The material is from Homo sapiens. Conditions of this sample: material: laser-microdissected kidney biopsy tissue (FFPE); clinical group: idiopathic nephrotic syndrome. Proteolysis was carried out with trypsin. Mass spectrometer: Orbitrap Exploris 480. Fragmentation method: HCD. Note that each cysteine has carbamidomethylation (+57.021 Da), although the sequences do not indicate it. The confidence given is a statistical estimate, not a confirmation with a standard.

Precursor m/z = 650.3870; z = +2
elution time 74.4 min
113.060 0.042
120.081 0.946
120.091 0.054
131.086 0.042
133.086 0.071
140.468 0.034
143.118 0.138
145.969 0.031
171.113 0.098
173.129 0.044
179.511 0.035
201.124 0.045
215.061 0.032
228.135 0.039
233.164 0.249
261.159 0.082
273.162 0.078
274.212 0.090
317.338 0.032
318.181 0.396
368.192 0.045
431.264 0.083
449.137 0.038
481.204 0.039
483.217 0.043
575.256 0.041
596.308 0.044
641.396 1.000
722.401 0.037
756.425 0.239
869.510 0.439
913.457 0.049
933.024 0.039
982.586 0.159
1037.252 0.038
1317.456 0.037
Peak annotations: none made
ID: unknown
Precursor neutral mass: 1298.759 Da